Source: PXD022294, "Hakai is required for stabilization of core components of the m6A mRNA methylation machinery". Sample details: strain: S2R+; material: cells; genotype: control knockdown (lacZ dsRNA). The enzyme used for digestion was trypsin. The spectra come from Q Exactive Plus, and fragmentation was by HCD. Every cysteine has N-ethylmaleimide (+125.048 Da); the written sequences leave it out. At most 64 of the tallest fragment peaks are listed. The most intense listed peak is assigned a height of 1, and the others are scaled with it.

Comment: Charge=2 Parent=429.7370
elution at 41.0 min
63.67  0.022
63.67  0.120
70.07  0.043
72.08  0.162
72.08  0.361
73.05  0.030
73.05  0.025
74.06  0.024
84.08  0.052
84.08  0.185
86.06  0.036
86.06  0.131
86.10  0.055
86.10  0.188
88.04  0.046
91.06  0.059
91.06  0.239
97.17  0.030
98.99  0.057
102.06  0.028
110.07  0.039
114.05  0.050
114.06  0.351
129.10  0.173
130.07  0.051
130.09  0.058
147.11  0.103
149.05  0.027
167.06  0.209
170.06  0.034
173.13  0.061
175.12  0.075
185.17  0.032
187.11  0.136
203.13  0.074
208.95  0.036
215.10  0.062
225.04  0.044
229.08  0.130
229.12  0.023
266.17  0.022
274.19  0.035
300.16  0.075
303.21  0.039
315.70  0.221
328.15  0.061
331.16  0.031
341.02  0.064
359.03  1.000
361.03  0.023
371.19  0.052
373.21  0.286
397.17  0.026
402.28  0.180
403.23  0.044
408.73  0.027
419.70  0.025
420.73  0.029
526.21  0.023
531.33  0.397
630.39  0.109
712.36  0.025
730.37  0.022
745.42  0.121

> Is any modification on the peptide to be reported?
Yes, it is modified: acetylation on the N-terminus.

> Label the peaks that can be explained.
y_1 +K	147.11
y_2 +R	303.21
y_3 +V	402.28
y_4 +E	531.33
y_4^2	266.17
y_5 +V	630.39
y_5^2	315.70
y_6 +D	745.42
y_6^2	373.21
b_1 +[+42.0106]-A	114.06
b_2 +D	229.08
b_3 +V	328.15
b_6 +EVR	712.36
y_1-18	129.10
y_1-17	130.09
a_1	86.06
a_3	300.16
precursor-18^2	420.73
Imm-V	72.08
Imm-K-17	84.08
Imm-E	102.06

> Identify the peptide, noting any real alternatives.
1) [+42.0106]-ADVEVRK | 99%

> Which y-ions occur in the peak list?
y1, y2, y3, y4, y5 and y6.

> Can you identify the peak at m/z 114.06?
It is b_1 at m/z 114.06: the first residue (A), charge 1+.

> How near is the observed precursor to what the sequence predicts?
theoretical_mz=429.7376; error=-1.4 ppm.

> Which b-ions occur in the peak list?
b1, b2, b3 and b6.